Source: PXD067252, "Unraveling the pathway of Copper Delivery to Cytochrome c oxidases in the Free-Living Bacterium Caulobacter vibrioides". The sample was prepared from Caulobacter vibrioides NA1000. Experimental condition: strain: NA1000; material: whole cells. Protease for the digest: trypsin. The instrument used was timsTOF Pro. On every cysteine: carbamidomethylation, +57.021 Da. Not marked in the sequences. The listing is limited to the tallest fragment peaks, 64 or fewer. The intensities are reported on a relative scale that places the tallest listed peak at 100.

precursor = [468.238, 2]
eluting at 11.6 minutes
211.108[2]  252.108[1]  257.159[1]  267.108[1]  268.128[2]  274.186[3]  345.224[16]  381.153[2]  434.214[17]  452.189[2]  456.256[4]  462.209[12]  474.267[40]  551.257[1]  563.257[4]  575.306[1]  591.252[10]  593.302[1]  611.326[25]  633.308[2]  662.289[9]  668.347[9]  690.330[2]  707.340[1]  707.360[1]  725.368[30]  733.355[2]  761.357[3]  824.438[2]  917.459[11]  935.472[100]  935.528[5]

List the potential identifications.
[Glu->pyro-Glu]-EVGGHEAVR
Match probability: 85%
Competing matches: none of these - 15%

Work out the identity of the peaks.
y2: 274.186
y3: 345.224
y4: 474.267
y5: 611.326
y6: 668.347
y7: 725.368
y8: 824.438
b2: 211.108
b3: 268.128
b5: 462.209
b6: 591.252
b7: 662.289
b8: 761.357
y2-NH3: 257.159
y4-H2O: 456.256
y7-H2O: 707.360
a5: 434.214
a6: 563.257
parent: 935.472
internal GGH: 252.108
internal HE: 267.108
internal GGHE: 381.153

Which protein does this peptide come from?
Periplasmic protein (CCNA_03156, A0A0H3CCI1), residues 135 to 143.

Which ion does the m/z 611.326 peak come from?
Ion y5 is the peak at m/z 611.326: the last 5 residues (HEAVR), charge 1+.